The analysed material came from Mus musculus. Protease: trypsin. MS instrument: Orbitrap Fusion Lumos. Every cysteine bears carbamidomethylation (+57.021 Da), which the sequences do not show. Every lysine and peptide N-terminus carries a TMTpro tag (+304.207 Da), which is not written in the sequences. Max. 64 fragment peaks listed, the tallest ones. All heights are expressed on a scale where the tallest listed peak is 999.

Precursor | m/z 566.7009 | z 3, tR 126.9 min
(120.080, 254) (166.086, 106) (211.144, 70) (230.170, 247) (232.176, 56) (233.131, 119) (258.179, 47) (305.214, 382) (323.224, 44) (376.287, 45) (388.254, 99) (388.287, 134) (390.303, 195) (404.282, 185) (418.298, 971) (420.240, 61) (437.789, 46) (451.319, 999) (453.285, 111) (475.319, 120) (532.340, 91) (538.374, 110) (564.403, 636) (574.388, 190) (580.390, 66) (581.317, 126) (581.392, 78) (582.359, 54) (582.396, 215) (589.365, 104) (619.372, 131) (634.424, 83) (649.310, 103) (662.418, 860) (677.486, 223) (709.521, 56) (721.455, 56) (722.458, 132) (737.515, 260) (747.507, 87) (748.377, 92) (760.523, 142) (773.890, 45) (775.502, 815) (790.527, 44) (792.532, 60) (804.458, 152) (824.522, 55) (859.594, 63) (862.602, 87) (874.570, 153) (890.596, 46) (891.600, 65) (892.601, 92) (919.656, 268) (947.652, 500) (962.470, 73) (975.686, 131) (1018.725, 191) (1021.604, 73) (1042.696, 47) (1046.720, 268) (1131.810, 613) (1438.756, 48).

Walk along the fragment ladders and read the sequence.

From precursor m/z 566.7009 and charge 3+, the neutral mass comes to 1697.081 Da.

Beginning at water plus a proton (19.018), read the y ions from the C-terminus:
y1 451.319: +432.301 = K(+304.21)
y2 564.403: +113.084 = L/I
y3 677.486: +113.083 = L/I
y4 824.522: +147.036 = M(+15.99)
The gap from the last y ion to the whole peptide (MH+) is 873.57, which corresponds to possibly H + K(+304.21), after taking off the terminal +304.21 (order not shown)

We read the b series from the N-terminus, starting from a proton (1.007):
b1 418.298: +417.291 = L/I with the terminal +304.21
b3 662.418: +244.120 = possibly F + P, or L/I + M (order not shown)
b4 775.502: +113.084 = L/I
b5 874.570: +99.068 = V
b6 1021.604: +147.034 = M(+15.99)
Delta mass, final b ion to full peptide (MH+ minus water): 658.47 = a gap of unknown composition

Reading, N- to C-terminus: L<gap 244.120>LVM[Oxidation]LLK (unresolved stretches are given as masses). I and L are not distinguished.

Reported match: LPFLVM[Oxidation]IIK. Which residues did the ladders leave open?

The gap of 244.120 is PF, calculated 244.121.
Peptide mass: 1697.081 Da (calculated).

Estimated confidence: 99%
Ion assignments:
immonium F: 120.080
tag ion: 305.214
a1: 390.303
b1: 418.298
y1: 451.319
y2: 564.403
a3: 634.424
b3: 662.418
y3: 677.486
a4: 747.507
y4-CH4SO: 760.523
b4: 775.502
y4: 824.522
y5-CH4SO: 859.594
b5: 874.570
b6: 1021.604